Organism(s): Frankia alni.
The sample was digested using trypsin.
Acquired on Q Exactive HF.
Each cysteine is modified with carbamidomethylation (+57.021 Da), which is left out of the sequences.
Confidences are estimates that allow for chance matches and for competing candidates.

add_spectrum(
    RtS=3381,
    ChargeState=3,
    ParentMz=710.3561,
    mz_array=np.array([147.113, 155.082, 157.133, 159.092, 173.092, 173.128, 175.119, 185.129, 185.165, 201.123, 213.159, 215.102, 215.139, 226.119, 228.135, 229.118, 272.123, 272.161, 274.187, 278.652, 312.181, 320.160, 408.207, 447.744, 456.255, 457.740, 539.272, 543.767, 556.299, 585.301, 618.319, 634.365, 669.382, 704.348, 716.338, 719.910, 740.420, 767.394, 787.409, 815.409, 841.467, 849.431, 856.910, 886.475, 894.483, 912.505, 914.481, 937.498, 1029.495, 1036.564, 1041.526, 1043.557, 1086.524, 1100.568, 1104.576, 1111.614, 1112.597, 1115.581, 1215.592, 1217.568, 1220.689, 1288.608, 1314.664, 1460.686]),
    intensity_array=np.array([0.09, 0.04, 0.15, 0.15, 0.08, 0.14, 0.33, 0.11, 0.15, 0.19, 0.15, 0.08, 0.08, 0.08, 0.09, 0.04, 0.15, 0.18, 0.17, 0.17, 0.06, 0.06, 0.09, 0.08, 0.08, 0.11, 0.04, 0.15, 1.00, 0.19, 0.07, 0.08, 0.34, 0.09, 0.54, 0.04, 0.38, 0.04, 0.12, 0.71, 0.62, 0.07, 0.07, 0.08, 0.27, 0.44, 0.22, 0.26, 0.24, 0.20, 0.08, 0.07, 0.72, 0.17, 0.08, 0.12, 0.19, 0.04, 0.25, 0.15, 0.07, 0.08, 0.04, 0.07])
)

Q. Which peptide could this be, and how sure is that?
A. RALDEMVVDGMATALPFHR
Probability correct: 0.99

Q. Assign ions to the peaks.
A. 155.08 (int AT-H2O), 157.13 (int AL-CO), 173.09 (int AT), 175.12 (y1), 185.13 (int AL), 201.12 (int LD-CO), 215.10 (int VD), 229.12 (int LD), 272.12 (int VDG), 278.65 (y4++), 312.18 (y2), 408.21 (b7++), 447.74 (y8-H2O++), 456.26 (b4), 457.74 (b8++), 539.27 (y4-NH3), 543.77 (b10++), 556.30 (y4), 585.30 (b5), 669.38 (y5), 704.35 (precursor-H2O+++), 716.34 (b6), 740.42 (y6), 787.41 (a7), 815.41 (b7), 841.47 (y7), 894.48 (y8-H2O), 912.51 (y8), 914.48 (b8), 1029.50 (b9), 1043.56 (y9), 1086.52 (b10), 1100.57 (y10), 1215.59 (y11), 1217.57 (b11), 1288.61 (b12), 1314.66 (y12), 1460.69 (b14)